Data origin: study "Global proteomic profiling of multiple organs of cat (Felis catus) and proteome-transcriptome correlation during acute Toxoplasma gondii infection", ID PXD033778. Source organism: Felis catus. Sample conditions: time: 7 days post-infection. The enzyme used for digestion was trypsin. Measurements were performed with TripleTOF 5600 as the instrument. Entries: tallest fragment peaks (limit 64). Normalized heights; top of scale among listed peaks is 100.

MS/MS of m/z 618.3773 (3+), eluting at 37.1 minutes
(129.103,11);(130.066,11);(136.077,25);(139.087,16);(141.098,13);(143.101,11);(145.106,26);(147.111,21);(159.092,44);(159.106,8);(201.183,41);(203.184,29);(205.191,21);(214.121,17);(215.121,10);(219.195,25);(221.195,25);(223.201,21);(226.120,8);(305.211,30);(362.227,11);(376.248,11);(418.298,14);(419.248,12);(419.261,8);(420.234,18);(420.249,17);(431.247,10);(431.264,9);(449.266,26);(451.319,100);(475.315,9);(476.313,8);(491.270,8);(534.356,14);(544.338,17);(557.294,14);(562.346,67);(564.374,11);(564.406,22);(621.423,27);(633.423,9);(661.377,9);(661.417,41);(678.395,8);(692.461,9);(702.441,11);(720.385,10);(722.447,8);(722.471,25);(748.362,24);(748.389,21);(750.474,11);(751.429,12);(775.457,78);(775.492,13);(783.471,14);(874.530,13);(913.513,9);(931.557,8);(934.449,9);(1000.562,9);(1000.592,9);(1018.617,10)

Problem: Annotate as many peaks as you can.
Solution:
y1+ +K[+304.2054]	451.319
y2+ +L	564.406
y3+ +G	621.423
y4+ +T	722.471
y10+++	431.264
b1+ +[+304.2054]-G	362.227
b2+ +S	449.266
b3+ +I	562.346
b4+ +V	661.417
b5+ +N	775.457
b6+ +V	874.530
b7+ +G	931.557
b3-H2O+	544.338
b8-H2O+	1000.562
a3+	534.356
a4+	633.423
cleaved tag	305.211

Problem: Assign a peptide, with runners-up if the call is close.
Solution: [+304.2054]-GSIVNVGSITGLK[+304.2054]
Conf.: 0.99